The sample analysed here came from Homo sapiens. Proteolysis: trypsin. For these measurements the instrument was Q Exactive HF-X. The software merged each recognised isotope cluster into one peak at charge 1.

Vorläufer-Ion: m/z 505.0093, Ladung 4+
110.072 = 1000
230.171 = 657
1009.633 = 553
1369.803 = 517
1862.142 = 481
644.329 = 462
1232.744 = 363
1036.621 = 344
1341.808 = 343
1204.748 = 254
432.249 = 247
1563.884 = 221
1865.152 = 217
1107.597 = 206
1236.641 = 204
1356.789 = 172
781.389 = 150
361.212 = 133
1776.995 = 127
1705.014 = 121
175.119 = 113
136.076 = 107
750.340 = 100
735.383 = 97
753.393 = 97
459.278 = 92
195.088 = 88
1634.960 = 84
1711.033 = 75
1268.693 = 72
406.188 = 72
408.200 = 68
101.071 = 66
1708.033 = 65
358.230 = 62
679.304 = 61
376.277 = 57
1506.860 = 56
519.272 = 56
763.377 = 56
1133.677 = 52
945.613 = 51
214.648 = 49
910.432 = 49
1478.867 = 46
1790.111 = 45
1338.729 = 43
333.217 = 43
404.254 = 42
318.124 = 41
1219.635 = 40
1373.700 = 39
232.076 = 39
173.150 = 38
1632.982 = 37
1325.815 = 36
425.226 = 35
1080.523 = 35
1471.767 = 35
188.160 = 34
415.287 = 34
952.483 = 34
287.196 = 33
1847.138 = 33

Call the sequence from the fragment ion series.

The precursor ion (m/z 505.0093, charge 4+) has a neutral mass of 2016.008 Da.

Starting from water plus a proton (19.018), the y series reads from the C-terminus:
y1 175.119: +156.101 = R
y3 406.188: +231.069 = maybe A + C(+57.02); order not shown
y4 519.272: +113.084 = L/I
y5 679.304: +160.032 = C(+57.02)
y6 750.340: +71.036 = A
y7 1107.597: +357.257 = K(+229.16)
y8 1236.641: +129.044 = E
y9 1373.700: +137.059 = H
Intact peptide (MH+) less the final y ion: 643.32 = a gap (residues unknown)

Reading the b ions from the N-terminus, with a proton (1.007) as the start:
b1 361.212: +360.205 = M with the terminal +229.16
b2 432.249: +71.037 = A
b4 644.329: +212.080 = maybe D + P; order not shown
b5 781.389: +137.060 = H
b6 910.432: +129.043 = E
b8 1338.729: +428.297 = maybe A + K(+229.16); order not shown

Sequence with mass gaps: [TMT6plex]-MA<212.080>HEK[TMT6plex]AC[Carbamidomethyl]L<231.069>R. Leu and Ile weigh the same, so both are written L.

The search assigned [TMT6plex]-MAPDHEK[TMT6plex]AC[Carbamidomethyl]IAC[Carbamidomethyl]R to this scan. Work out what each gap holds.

Gap 212.080 -> PD (212.080)
Gap 231.069 -> AC[Carbamidomethyl] (231.068)
The whole peptide comes to 2016.011 Da, against 2016.008 measured.

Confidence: almost certain
Ions assigned:
  110.07 imm. H
  175.12 y1
  230.17 cleaved tag
  318.12 y2-NH3
  333.22 a1
  361.21 b1
  404.25 a2
  406.19 y3
  432.25 b2
  519.27 y4
  644.33 b4
  679.30 y5
  750.34 y6
  753.39 a5
  763.38 b5-H2O
  781.39 b5
  910.43 b6
  1107.60 y7
  1236.64 y8
  1338.73 b8
  1373.70 y9